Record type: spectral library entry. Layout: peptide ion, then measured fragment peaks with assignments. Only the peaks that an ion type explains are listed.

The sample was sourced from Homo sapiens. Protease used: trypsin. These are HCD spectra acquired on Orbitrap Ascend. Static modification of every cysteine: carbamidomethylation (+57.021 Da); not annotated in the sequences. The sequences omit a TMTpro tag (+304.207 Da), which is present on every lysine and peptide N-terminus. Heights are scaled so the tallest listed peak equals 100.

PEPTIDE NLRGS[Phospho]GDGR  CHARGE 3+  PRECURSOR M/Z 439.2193
(158.092, 9)[y1-NH3] (175.119, 5)[y1] (215.113, 5)[y2-NH3] (232.140, 100)[y2] (265.619, 4)[y6-H3PO4++] (344.724, 6)[b3++] (404.188, 6)[y4] (406.560, 91)[p-H3PO4+++] (407.746, 8)[b5-H3PO4++] (419.257, 12)[b1]
(473.209, 4)[y5-H3PO4] (493.770, 43)[b7-H3PO4++] (522.283, 4)[b8-H3PO4++] (530.231, 15)[y6-H3PO4] (532.343, 4)[b2] (542.759, 6)[b7++]
How sure: 99%